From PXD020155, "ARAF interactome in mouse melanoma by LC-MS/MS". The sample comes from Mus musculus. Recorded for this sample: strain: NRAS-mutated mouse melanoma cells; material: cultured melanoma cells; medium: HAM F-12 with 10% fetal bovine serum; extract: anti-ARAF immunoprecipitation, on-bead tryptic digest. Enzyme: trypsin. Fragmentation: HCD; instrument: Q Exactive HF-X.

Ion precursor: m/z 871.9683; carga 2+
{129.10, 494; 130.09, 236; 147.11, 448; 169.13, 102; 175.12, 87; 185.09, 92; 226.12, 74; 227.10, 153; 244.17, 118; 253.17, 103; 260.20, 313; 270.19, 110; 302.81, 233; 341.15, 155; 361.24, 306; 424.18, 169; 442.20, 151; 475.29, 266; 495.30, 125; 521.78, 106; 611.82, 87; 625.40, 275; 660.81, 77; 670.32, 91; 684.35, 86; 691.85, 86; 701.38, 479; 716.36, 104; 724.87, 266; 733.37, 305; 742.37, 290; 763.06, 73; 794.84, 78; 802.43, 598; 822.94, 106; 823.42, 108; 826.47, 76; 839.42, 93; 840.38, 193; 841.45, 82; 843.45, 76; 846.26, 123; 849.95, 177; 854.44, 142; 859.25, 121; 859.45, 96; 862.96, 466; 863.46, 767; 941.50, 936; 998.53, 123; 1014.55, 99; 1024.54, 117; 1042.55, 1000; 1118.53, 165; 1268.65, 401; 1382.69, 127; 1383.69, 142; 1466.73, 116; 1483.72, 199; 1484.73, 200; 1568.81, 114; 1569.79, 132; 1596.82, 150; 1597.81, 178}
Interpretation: IRELLSNDTPENTLK (99%)
Formula: C74H127N21O27
Precursor mass error: +0.6 ppm
Intensity explained: 75%
Bond coverage: 9 of 14
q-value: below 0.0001
Taxon: Mus musculus
Precursor neutral mass: 1741.922 Da
Residues the ladder does not order: I1-R2, E3-L5, S6-N7, P10-E11
Matched peaks:
y1-H2O: 129.10
y1-NH3: 130.09
y1: 147.11
int PE: 227.10
b2-NH3: 253.17
y2: 260.20
b2: 270.19
int PEN: 341.15
y3: 361.24
int TPEN: 442.20
y4: 475.29
b4-NH3: 495.30
b9^2: 521.78
b5: 625.40
y6-NH3: 684.35
b12^2: 691.85
y6: 701.38
b13-H2O^2: 733.37
b13^2: 742.37
y7: 802.43
b7: 826.47
precursor-H2O^2: 862.96
precursor-NH3^2: 863.46
b8: 941.50
b9-H2O: 1024.54
b9: 1042.55
y10: 1118.53
b11: 1268.65
b12: 1382.69
b12 M+1: 1383.69
b13: 1483.72
b13 M+1: 1484.73
a14: 1568.81
b14: 1596.82
b14 M+1: 1597.81